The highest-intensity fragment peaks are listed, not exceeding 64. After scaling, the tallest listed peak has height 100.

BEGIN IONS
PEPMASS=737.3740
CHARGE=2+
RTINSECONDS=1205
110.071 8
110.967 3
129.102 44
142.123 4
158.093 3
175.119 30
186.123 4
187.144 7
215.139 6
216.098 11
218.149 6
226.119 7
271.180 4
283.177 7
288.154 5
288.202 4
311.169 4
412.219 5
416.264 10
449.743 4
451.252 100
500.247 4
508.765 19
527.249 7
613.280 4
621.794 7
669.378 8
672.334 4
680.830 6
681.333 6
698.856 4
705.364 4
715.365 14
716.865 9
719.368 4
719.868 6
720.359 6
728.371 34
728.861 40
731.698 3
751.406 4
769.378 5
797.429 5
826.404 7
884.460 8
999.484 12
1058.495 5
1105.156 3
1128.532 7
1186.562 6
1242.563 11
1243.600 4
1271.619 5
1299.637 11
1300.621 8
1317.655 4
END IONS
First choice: LTNEDSQNRQLR
ID confidence: 0.99
Could also be: none
Formula: C58H100N22O23
Bonds covered: 7 of 11
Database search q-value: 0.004
From protein: Filamin A-interacting protein 1-like (Filip1l, Q6P6L0)
Species: Mus musculus
Measured neutral mass: 1472.733 Da
Peak labels: 158.093 [y1-NH3], 175.119 [y1], 187.144 [a2], 215.139 [b2], 216.098 [int TN], 271.180 [y2-NH3], 288.202 [y2], 311.169 [b3-H2O], 416.264 [y3], 451.252 [y7^2], 500.247 [y8-NH3^2], 508.765 [y8^2], 621.794 [y10-NH3^2], 669.378 [y5-NH3], 680.830 [y11^2], 681.333 [y11^2 M+1], 728.371 [precursor-H2O^2], 728.861 [precursor-NH3^2], 797.429 [y6-NH3], 884.460 [y7-NH3], 999.484 [y8-NH3], 1058.495 [b9], 1128.532 [y9-NH3], 1186.562 [b10], 1242.563 [y10-NH3], 1299.637 [b11]

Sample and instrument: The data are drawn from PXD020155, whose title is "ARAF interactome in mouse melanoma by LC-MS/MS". Sample: Mus musculus. Sample conditions: strain: NRAS-mutated mouse melanoma cells; material: cultured melanoma cells; medium: HAM F-12 with 10% fetal bovine serum; extract: anti-ARAF immunoprecipitation, on-bead tryptic digest. Digestion enzyme: trypsin. Mass spectrometer: Q Exactive HF-X. Fragmentation method: HCD.